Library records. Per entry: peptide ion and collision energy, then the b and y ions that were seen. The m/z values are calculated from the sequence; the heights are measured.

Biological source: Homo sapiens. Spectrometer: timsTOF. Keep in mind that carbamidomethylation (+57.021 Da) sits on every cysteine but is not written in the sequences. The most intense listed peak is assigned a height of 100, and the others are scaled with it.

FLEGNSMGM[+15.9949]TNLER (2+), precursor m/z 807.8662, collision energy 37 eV
261.160	100	b2
390.202	60	b3
417.246	88	y3
447.224	30	b4
531.289	82	y4
561.267	67	b5
632.336	62	y5
779.372	26	y6
836.361	96	b8
836.393	44	y7
967.434	57	y8
1054.466	55	y9
1168.509	73	y10
1225.530	46	y11
1354.573	65	y12

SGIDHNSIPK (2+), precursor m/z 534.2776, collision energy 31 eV
244.166	58	y2
258.145	64	b3
373.172	79	b4
510.231	40	b5
558.325	55	y5
624.274	100	b6
695.383	68	y6
711.306	56	b7
810.410	82	y7
824.390	67	b8
921.442	30	b9
923.495	26	y8
980.516	53	y9

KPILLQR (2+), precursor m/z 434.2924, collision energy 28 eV
303.178	30	y2
416.262	42	y3
452.323	19	b4
529.346	32	y4
642.430	56	y5
693.466	15	b6
739.482	100	y6

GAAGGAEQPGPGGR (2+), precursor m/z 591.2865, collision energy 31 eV
257.124	7	b4
289.162	9	y3
314.146	10	b5
385.183	13	b6
386.215	7	y4
443.236	13	y5
514.226	12	b7
540.289	100	y6
642.284	12	b8
668.347	19	y7
739.337	7	b9
796.358	7	b10
797.390	13	y8
868.427	8	y9
893.411	5	b11
925.449	46	y10
982.470	9	y11
1007.454	10	b13
1053.507	5	y12

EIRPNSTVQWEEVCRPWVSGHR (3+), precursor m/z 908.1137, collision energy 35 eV
369.199	100	y3
399.235	97	b3
555.300	40	y5
627.320	92	y10^2+
735.355	31	b12^2+
838.432	79	y7
942.955	58	b15^2+
1162.553	86	y19^2+
1274.611	52	b21^2+

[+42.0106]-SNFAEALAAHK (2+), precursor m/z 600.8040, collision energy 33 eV
244.093	100	b2
284.172	22	y2
355.209	53	y3
391.161	42	b3
426.246	95	y4
462.198	45	b4
539.330	69	y5
591.241	36	b5
610.367	36	y6
662.278	43	b6
739.410	69	y7
810.447	83	y8
957.515	81	y9
1071.558	42	y10

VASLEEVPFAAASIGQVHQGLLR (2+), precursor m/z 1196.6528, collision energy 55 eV
458.309	75	y4
500.271	77	b5
586.367	31	y5
629.314	56	b6
723.426	58	y6
728.383	44	b7
822.494	100	y7
825.435	53	b8
1043.541	51	b10
1185.615	37	b12
1207.691	44	y11
1278.728	20	y12
1349.765	27	y13
1664.923	25	y16

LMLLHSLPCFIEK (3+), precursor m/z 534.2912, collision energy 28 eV
245.132	50	b2
389.239	19	y3
397.199	82	y6^2+
565.787	86	y9^2+
608.359	51	b5
678.871	50	y11^2+
695.391	31	b6
696.339	36	y5
744.391	100	y12^2+
793.391	48	y6
993.507	21	y8

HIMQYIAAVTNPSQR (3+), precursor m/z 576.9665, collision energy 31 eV
251.150	19	b2
303.178	15	y2
337.160	35	b5^2+
351.680	33	y6^2+
382.191	19	b3
390.210	23	y3
393.702	36	b6^2+
429.221	58	b7^2+
487.262	91	y4
510.249	62	b4
514.273	30	b9^2+
564.797	21	b10^2+
601.305	45	y5
673.313	100	b5
702.353	66	y6
786.397	52	b6
801.421	63	y7
857.434	35	b7
872.458	18	y8
928.471	54	b8
943.496	27	y9
1027.539	17	b9
1128.587	19	b10

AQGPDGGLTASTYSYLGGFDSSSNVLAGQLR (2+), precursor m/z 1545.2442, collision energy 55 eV
544.320	86	y5
756.473	52	y7
1131.612	56	y11
1219.559	100	b13
1393.707	24	y13

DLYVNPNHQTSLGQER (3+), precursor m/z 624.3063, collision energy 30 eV
229.118	25	b2
392.182	27	b3
432.220	28	y3
489.242	24	y4
491.250	31	b4
585.286	48	y10^2+
591.781	43	b10^2+
602.326	18	y5
605.293	27	b5
633.813	41	y11^2+
689.358	20	y6
690.834	72	y12^2+
691.839	48	b12^2+
740.369	100	y13^2+
790.405	16	y7
821.900	34	y14^2+
878.442	30	y15^2+
918.464	43	y8
1055.523	18	y9
1169.566	15	y10

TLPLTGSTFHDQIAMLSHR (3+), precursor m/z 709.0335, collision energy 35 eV
215.139	10	b2
312.178	16	y2
312.192	13	b3
322.171	16	y5^2+
399.210	29	y3
414.231	12	y7^2+
425.276	12	b4
478.261	11	y8^2+
512.294	16	y4
526.324	10	b5
583.345	10	b6
604.304	19	y10^2+
643.334	32	y5
670.377	4	b7
677.838	6	y11^2+
706.364	16	b13^2+
714.372	40	y6
728.362	16	y12^2+
771.878	14	y13^2+
800.388	73	y14^2+
807.403	7	b15^2+
827.456	17	y7
850.912	100	y15^2+
907.454	24	y16^2+
907.461	49	b17^2+
918.493	8	b9
955.514	7	y8
955.981	78	y17^2+
1012.523	7	y18^2+
1055.552	8	b10
1070.541	15	y9
1207.600	4	y10
1354.668	6	y11
1542.748	5	y13

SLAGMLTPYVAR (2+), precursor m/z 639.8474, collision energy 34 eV
201.123	14	b2
272.160	25	b3
329.182	27	b4
460.222	17	b5
508.288	18	y4
573.307	15	b6
605.341	46	y5
674.354	25	b7
706.388	100	y6
771.407	18	b8
819.472	57	y7
950.513	42	y8
1007.534	44	y9
1033.539	11	b10
1078.571	16	y10